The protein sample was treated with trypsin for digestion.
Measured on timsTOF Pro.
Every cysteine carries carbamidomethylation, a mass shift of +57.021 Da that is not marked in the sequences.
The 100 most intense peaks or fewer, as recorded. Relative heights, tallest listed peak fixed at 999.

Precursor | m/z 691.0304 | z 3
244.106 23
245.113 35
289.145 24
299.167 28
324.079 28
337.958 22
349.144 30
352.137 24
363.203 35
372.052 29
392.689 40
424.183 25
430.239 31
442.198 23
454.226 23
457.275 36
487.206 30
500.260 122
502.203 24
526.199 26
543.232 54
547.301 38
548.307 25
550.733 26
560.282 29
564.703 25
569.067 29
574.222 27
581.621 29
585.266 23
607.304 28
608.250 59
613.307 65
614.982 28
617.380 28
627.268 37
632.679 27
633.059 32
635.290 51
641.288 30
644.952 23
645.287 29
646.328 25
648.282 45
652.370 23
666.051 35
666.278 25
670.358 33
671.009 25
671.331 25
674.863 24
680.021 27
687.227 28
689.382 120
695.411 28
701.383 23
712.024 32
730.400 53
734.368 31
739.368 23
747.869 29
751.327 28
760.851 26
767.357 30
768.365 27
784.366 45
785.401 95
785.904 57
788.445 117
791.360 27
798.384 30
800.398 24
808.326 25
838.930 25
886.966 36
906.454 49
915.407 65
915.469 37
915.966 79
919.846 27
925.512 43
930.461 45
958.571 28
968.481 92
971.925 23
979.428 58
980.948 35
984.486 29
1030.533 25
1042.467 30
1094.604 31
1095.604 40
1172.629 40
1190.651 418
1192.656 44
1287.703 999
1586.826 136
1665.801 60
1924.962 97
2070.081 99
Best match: LQGWQGNPPPAHVGSSPTLK 99%
Modified residues: none | Chemical formula: C93H143N27O27 | Theoretical neutral mass: 2070.0647 Da | Matched intensity: 53% | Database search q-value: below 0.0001 | Stretches of unproven order: L1-Q2, P10-A11, G14-T18
Ions assigned: y13 at 1287.70, y12 at 1190.65, y16 at 1586.83, internal PPPAH at 500.26, y7 at 689.38, y8 at 788.45, b19 at 1924.96, y16-NH3++ at 785.40, y18++ isotope at 915.97, b5 at 613.31, y16-NH3++ isotope at 785.90, b18++ at 906.45, b7 at 784.37, y9 at 925.51, y12-H2O at 1172.63, y11++ at 547.30, y18++ at 915.47, y17++ at 886.97, internal PPPA at 363.20, b16-H2O++ at 798.38, b7-NH3 at 767.36, b3 at 299.17, b7-NH3 isotope at 768.37, y14++ at 701.38, internal GW at 244.11